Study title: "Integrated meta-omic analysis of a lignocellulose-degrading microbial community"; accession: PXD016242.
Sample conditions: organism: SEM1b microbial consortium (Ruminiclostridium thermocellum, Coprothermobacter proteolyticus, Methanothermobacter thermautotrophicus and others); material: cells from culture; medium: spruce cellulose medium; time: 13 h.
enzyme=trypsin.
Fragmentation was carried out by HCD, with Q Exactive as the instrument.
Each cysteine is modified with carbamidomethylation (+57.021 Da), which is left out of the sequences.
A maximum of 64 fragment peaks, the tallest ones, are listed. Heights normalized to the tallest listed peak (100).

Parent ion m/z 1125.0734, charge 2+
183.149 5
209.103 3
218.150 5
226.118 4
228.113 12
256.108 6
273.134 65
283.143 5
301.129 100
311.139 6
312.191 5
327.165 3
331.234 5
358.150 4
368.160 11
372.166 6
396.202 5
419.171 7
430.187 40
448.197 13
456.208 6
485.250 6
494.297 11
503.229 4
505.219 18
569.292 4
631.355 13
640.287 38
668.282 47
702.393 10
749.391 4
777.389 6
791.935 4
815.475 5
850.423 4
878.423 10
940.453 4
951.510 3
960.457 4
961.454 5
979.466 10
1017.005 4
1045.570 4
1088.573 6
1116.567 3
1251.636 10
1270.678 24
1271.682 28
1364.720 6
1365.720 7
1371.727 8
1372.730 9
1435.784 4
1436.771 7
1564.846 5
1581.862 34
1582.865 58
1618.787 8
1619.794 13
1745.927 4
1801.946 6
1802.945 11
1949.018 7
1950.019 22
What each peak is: 218.150 (y2 +AK) | 331.234 (y3 +L) | 494.297 (y4 +Y) | 631.355 (y5 +H) | 702.393 (y6 +A) | 815.475 (y7 +I) | 1045.570 (y9 +TE) | 1270.678 (y11 +PQ) | 1371.727 (y12 +T) | 1581.862 (y14 +PI) | 1801.946 (y16 +GY) | 1949.018 (y17 +F) | 301.129 (b2 +HY) | 448.197 (b3 +F) | 505.219 (b4 +G) | 668.282 (b5 +Y) | 878.423 (b7 +PI) | 979.466 (b8 +T) | 1618.787 (b14) | 1564.846 (y14-NH3) | 430.187 (b3-H2O) | 961.454 (b8-H2O) | 273.134 (a2) | 640.287 (a5) | 850.423 (a7) | 1116.567 (prec-NH3^2) | 209.103 (internal-AH) | 226.118 (internal-PQ) | 283.143 (internal-YF-CO) | 311.139 (internal-YF) | 312.191 (internal-PIT) | 327.165 (internal-TPQ) | 368.160 (internal-YFG) | 372.166 (internal-AHY) | 456.208 (internal-PQTE) | 485.250 (internal-IAHY) | 569.292 (internal-PQTEI) | 1271.682 (y11+i) | 1372.730 (y12+i) | 1582.865 (y14+i) | 1619.794 (b14+i) | 1802.945 (y16+i)
Candidate peptides:
1. HYFGYPITPQTEIAHYLAK, very strong, 99%
Modifications: none
Molecular formula: C108H153N25O28
Matched intensity: 83%
Cleavages seen: 13 of 18
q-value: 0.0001
Protein's organism: Acetivibrio thermocellus
Stretches of unproven order: H1-Y2, P6-I7, P9-Q10, T11-E12, A18-K19